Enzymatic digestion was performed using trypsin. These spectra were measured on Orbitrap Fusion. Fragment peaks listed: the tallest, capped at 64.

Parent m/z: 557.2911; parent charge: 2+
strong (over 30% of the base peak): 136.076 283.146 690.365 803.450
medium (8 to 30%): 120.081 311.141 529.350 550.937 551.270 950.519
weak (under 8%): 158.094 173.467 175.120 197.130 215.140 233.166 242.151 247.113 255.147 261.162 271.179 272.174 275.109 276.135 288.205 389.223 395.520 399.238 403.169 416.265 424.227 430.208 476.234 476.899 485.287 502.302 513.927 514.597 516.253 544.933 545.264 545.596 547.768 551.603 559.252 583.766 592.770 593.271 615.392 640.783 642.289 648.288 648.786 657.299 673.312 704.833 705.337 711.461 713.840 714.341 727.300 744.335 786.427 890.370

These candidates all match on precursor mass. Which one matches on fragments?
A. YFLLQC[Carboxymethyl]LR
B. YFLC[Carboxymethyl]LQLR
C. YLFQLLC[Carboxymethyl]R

Choice B, YFLC[Carboxymethyl]LQLR. The matched b and y ions number 7 for A, 9 for B and 4 for C.

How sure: 99%
Ion assignments: y1 (175.120), y2 (288.205), y3 (416.265), y4 (529.350), y5 (690.365), y6 (803.450), y7 (950.519), b2 (311.141), b3 (424.227), y1-NH3 (158.094), y2-NH3 (271.179), y3-NH3 (399.238), y6-NH3 (786.427), a2 (283.146), internal FL-CO (233.166), internal LQ (242.151), internal LC[Carboxymethyl]-CO (247.113), internal FL (261.162), internal LC[Carboxymethyl] (275.109), internal C[Carboxymethyl]LQ (403.169), internal LC[Carboxymethyl]LQ (516.253), imm F (120.081), imm Y (136.076)